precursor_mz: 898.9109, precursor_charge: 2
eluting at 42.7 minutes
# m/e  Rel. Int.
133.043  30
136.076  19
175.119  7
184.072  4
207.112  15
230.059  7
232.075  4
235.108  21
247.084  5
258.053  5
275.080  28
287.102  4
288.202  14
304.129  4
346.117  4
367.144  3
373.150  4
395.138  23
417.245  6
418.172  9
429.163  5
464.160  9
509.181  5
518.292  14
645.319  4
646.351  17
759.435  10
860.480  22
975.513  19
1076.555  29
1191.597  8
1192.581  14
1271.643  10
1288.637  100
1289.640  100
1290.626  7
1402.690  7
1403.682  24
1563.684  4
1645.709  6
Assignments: 1288.637 (y_11), 1289.640 (y_11 iso1), 133.043 (C(cam) immonium), 1076.555 (y_9), 275.080 (int(C[Carbamidomethyl]N)), 395.138 (b_3), 860.480 (y_7), 235.108 (b_2), 136.076 (Y immonium), 975.513 (y_8), 646.351 (y_5), 207.112 (a_2), 518.292 (y_4), 288.202 (y_2), 759.435 (y_6), 175.119 (y_1), 1402.690 (y_12), 417.245 (y_3), 247.084 (int(C[Carbamidomethyl]N-CO)), 509.181 (b_4), 429.163 (int(PDTD)), 232.075 (int(AC[Carbamidomethyl])), 346.117 (int(AC[Carbamidomethyl]N)), 367.144 (a_3)
Candidate: YAC[Carbamidomethyl]NPDTDTLQTELR
Confidence: 0.99
Other contenders: none
Molecular formula: C74H117N21O29S; Calculated mass: 1795.8047 Da; Source protein: DUF7909 domain-containing protein (SMACR_04685, A0A8S8ZVD0); Taxon: Sordaria macrospora; Order taken from the database: Y1-A2, P5-D6

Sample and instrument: The sample was obtained from Sordaria macrospora. Sample details: strain: R19027 (wild type); genotype: wild type; genome: PRJNA391581; material: mycelium; time: 7 days; medium: BMM liquid medium; method: trypsin digestion, pH 8. The sample was digested using trypsin.